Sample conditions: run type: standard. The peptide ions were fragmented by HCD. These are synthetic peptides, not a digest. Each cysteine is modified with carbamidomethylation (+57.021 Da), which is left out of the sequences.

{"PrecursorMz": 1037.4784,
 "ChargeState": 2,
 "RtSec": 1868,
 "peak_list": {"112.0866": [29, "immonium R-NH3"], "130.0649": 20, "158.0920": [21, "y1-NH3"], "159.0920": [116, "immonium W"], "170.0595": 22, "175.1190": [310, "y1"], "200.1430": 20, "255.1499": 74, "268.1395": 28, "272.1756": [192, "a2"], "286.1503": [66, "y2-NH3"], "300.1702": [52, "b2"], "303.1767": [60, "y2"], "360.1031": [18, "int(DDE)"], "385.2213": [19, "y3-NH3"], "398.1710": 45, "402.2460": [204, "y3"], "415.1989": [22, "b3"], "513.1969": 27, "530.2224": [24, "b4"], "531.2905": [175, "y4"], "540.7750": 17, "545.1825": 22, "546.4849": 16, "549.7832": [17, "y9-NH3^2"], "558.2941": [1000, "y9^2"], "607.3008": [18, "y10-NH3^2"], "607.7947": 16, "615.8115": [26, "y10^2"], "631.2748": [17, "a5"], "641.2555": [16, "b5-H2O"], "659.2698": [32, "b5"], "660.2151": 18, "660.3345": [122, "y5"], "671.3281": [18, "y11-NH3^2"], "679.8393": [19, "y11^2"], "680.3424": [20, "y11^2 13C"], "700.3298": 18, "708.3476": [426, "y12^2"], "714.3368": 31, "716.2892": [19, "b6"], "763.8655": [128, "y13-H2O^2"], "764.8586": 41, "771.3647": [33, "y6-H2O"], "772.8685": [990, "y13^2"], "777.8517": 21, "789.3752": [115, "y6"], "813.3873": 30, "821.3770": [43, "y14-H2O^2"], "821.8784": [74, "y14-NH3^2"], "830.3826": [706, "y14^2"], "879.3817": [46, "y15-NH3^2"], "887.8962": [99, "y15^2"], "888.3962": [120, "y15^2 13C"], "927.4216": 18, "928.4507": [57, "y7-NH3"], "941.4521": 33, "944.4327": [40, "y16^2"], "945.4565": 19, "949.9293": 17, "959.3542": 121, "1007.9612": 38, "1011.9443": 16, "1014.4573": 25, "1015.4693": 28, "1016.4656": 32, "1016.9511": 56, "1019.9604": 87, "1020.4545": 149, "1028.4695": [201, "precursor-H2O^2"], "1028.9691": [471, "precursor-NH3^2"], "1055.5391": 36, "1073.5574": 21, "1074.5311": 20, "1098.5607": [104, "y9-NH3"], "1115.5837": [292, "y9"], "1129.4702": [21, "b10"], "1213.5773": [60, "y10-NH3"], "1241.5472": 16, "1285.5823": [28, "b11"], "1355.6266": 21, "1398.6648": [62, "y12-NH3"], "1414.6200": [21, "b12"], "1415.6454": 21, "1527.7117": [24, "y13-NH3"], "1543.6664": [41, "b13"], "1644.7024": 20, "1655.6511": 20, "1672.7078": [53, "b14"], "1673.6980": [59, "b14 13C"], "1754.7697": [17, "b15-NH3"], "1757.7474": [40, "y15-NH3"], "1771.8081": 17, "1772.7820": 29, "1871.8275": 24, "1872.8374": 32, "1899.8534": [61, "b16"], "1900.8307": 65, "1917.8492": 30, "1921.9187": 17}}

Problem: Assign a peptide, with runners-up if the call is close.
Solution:
- WLDDEGQDGLREEEVQR, probability 99%